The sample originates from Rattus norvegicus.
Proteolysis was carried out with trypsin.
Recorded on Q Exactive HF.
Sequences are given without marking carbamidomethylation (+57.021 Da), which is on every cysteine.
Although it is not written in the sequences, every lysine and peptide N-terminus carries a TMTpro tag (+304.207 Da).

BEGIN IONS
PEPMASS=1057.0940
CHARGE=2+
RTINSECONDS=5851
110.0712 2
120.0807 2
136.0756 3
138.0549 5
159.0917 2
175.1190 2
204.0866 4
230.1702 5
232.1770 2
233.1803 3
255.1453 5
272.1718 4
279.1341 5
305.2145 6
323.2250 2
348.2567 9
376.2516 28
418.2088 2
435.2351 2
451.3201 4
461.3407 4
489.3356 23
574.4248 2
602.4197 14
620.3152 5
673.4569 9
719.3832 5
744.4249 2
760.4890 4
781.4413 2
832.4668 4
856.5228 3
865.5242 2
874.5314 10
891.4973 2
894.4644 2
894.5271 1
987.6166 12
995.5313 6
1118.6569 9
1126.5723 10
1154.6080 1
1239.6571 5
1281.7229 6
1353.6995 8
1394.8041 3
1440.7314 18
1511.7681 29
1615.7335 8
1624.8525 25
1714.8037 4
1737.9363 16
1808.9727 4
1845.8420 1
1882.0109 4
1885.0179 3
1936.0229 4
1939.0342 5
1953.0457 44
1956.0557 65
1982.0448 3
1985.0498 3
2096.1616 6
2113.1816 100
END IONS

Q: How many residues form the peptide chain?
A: Residues: 16.

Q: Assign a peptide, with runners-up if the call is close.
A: AIIASNIMYIVGQYPR (confidence 0.99)

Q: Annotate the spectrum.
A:
  175.1190 y1
  272.1718 y2
  435.2351 y3
  620.3152 y5
  719.3832 y6
  832.4668 y7
  995.5313 y8
  1126.5723 y9
  1239.6571 y10
  1353.6995 y11
  1440.7314 y12
  1511.7681 y13
  1624.8525 y14
  1737.9363 y15
  376.2516 b1
  489.3356 b2
  602.4197 b3
  673.4569 b4
  760.4890 b5
  874.5314 b6
  987.6166 b7
  1118.6569 b8
  1281.7229 b9
  1394.8041 b10
  255.1453 y2-17
  418.2088 y3-17
  856.5228 b6-18
  348.2567 a1
  461.3407 a2
  574.4248 a3
  2113.1816 precursor
  136.0756 immonium Y
  305.2145 cleaved tag

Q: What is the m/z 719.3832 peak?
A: The m/z 719.3832 peak is y6, meaning the last 6 residues (VGQYPR), charge 1+.

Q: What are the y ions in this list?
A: y1, y2, y3, y5, y6, y7, y8, y9, y10, y11, y12, y13, y14 and y15.

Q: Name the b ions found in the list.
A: b1, b2, b3, b4, b5, b6, b7, b8, b9 and b10.

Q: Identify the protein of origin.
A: Exportin-1 (Xpo1, Q80U96), residues 538 to 553 (not unique: other genes encoding it, 1).